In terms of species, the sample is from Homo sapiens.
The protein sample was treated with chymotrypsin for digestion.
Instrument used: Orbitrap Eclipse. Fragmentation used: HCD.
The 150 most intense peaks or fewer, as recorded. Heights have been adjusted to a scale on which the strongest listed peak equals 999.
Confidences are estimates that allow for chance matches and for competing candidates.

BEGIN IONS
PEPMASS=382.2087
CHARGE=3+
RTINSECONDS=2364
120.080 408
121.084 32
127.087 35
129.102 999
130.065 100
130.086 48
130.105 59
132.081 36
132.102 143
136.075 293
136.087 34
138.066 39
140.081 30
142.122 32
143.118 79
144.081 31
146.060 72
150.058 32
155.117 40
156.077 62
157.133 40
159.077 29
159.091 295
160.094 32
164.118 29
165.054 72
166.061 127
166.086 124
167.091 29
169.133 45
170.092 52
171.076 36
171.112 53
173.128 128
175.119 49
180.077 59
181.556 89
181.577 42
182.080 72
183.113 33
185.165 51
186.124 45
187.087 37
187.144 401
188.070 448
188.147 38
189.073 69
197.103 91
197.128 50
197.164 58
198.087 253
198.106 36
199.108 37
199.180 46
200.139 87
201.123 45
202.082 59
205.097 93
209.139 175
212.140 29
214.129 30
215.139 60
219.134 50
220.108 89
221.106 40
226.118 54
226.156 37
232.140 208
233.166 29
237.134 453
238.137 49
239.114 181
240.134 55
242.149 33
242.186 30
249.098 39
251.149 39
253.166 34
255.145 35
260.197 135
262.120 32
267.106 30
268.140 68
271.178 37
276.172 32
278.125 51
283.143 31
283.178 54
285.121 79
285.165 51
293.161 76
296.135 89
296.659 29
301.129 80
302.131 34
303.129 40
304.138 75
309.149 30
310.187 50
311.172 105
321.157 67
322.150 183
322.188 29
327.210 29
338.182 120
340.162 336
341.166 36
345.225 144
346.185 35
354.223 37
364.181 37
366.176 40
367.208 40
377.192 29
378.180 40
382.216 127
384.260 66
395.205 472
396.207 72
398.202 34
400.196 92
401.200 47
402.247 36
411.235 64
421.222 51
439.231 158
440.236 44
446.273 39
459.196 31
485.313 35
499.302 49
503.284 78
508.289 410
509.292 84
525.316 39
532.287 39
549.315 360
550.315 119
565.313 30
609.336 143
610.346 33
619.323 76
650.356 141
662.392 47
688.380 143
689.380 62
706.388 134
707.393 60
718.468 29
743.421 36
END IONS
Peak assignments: {"182.080": "y1 +Y", "338.182": "y2 +R", "395.205": "y3 +G", "508.289": "y4 +L", "609.336": "y5 +T", "706.388": "y6 +P", "340.162": "b3 +TTH", "439.231": "b4 +V", "321.157": "y2-NH3", "377.192": "y3-H2O", "378.180": "y3-NH3", "296.659": "y5-NH3++", "688.380": "y6-H2O", "322.150": "b3-H2O", "421.222": "b4-H2O", "619.323": "b6-H2O", "411.235": "a4", "525.316": "PTLGR internal", "136.075": "imm. Y", "341.166": "b3 M+1", "396.207": "y3 M+1", "440.236": "b4 M+1", "509.292": "y4 M+1", "689.380": "y6-H2O M+1", "707.393": "y6 M+1"}
Candidates, best first: {"TTHVPTLGRY": "99%"}
Modifications: none | Formula: C51H81N15O15 | Mass error: +0.5 ppm | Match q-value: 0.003 | Protein's organism: Homo sapiens | Observed mass: 1143.604 Da